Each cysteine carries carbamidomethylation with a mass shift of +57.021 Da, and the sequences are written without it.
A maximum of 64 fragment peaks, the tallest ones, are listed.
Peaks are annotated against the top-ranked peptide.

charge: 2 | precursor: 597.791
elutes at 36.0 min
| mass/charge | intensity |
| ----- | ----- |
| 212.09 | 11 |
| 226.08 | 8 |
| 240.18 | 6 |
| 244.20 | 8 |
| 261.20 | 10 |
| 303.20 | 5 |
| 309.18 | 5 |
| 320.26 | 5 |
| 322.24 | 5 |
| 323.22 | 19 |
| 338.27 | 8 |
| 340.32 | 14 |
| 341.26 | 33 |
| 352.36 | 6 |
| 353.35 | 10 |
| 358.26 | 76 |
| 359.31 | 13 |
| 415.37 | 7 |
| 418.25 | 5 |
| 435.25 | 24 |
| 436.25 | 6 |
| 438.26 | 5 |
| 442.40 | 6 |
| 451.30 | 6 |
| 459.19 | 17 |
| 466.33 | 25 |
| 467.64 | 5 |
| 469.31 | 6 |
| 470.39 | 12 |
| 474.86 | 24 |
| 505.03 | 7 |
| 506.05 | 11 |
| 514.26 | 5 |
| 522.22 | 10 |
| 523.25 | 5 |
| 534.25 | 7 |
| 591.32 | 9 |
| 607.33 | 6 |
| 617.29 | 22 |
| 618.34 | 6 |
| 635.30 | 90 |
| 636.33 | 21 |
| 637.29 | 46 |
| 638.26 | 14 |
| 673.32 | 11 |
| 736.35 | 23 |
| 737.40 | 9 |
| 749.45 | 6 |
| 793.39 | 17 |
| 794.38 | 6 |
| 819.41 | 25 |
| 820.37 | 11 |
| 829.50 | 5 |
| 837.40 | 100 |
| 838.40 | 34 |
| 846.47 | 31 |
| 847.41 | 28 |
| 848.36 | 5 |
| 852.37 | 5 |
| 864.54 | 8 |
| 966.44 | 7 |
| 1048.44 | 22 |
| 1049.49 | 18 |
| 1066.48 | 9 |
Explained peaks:
261.20 y2 +NK
358.26 y3 +P
459.19 y4 +T
673.32 y6 +DV
829.50 y7 +R
415.37 y7 2+
522.22 b4
637.29 b5 +D
736.35 b6 +V
837.40 b7 +T
1048.44 b9 +PN
244.20 y2-NH3
819.41 b7-H2O
338.27 a3
359.31 y3 isotope
638.26 b5 isotope
737.40 b6 isotope
838.40 b7 isotope
1049.49 b9 isotope
Best match: SDYRDVTPNK
Confidence: confident
Theoretical neutral mass: 1193.5677 Da; Explained intensity: 44%; Bond coverage: 7 of 9; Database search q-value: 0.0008; Taxon: Bdellovibrio bacteriovorus; Neutral mass: 1193.567 Da

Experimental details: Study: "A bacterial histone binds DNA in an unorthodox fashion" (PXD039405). Sample details: organism: Bdellovibrio bacteriovorus; material: cells; extract: sucrose gradient top fraction (soluble cytosolic proteins); method: LTQ Orbitrap Velos, CID, 120 min stepped gradient. The enzyme used for digestion was trypsin. Precursor fragmentation: CID. The fragment scans are low resolution (about ±0.5 m/z).